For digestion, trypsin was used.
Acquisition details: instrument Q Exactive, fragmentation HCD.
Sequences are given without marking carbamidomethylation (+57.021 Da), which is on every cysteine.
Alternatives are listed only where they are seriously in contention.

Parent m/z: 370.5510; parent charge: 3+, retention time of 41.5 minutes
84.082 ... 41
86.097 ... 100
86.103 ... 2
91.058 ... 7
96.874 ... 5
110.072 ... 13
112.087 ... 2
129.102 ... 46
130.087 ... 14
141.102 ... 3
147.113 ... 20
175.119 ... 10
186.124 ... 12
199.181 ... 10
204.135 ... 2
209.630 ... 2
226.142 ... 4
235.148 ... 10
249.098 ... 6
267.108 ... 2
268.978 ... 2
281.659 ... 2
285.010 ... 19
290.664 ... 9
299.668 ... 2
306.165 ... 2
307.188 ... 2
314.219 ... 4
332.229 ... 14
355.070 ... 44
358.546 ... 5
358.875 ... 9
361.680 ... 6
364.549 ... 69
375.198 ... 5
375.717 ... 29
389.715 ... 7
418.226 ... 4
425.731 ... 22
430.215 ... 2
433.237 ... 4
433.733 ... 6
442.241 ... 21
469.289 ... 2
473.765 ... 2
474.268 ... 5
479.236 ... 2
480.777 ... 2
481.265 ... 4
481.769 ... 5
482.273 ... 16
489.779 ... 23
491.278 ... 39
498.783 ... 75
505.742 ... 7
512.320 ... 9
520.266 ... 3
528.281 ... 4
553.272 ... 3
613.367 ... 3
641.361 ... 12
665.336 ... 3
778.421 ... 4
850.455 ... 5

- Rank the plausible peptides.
  ILREEHGKK (prob. 0.90)

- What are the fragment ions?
  imm(K-NH3) 84.082 | imm(L/I) 86.097 | imm(H) 110.072 | imm(R-NH3) 112.087 | y1-H2O 129.102 | y1-NH3 130.087 | y1 147.113 | GK internal 186.124 | a2 199.181 | y4++ 235.148 | EH-H2O internal 249.098 | EH internal 267.108 | y5-H2O++ 290.664 | y5++ 299.668 | y3-H2O 314.219 | y3 332.229 | prec-H2O+++ 364.549 | b6++ 389.715 | b7++ 418.226 | y7-H2O++ 433.237 | y7++ 442.241 | y4 469.289 | b8++ 482.273 | y8-H2O++ 489.779 | y8++ 498.783 | b4 512.320 | LREE internal 528.281 | a5 613.367 | b5 641.361 | b6 778.421

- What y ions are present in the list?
  y1, y3, y4, y5, y7 and y8.

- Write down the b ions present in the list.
  b4, b5, b6, b7 and b8.